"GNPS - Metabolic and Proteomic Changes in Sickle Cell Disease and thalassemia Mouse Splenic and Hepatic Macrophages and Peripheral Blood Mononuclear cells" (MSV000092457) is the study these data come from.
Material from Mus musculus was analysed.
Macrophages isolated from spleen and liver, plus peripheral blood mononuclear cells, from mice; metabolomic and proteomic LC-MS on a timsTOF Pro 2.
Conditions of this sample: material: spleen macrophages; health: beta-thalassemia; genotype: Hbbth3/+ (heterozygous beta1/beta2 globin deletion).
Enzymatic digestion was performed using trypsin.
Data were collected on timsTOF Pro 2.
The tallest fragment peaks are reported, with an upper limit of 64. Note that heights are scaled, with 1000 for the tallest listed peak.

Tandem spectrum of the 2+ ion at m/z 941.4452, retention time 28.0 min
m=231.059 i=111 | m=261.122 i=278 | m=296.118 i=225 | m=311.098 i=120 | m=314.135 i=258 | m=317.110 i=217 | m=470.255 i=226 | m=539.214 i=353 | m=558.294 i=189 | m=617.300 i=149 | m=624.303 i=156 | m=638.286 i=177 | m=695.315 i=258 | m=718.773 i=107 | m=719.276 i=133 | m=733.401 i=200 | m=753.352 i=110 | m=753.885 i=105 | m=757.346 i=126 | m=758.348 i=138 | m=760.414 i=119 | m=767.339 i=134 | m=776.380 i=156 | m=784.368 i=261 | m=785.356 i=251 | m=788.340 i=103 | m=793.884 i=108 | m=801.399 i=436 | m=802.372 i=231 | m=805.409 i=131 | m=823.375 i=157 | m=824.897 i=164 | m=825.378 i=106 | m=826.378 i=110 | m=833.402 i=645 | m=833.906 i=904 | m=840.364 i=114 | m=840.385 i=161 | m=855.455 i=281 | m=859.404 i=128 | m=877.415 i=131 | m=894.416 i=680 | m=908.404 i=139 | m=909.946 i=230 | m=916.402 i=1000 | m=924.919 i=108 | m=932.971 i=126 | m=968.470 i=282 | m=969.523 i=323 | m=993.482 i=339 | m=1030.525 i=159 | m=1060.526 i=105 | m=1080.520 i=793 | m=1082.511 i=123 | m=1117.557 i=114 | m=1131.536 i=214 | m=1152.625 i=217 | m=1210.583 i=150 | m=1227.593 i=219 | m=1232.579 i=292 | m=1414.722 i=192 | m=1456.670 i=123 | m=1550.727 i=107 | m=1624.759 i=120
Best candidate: ESPLNNFSVAQC(cam)QLM(ox)K [firm]
Chemical formula: C79H128N22O27S2 | Precursor error: -0.1 ppm | Explained intensity: 38% | Backbone bonds with an ion: 8 of 15 | Source protein: RAC-alpha serine/threonine-protein kinase (Akt1, P31750) | Position in protein: 49-64 | Taxon: Mus musculus | Neutral mass: 1880.876 Da
What each peak is: y14++ M+1 at 833.906 | y9 at 1080.520 | y7 at 894.416 | y14++ at 833.402 | y8 at 993.482 | b7-H2O at 784.368 | y5 at 695.315 | b3 at 314.135 | b7-NH3 at 785.356 | b7 at 802.372 | y10 at 1227.593 | b6-NH3 at 638.286 | y14-NH3++ at 824.897 | y6 at 823.375 | y13-NH3++ at 776.380 | y13-H2O at 1550.727
Probably mixed in: IM(ox)YDLTSKPPGTTEWE, charge 2, m/z 942.44; its peaks: b4 at 539.214 | b6 at 753.352 | b7 at 840.385 | y8 at 916.402 | b8 at 968.470 | y10 at 1131.536 | y11 at 1232.579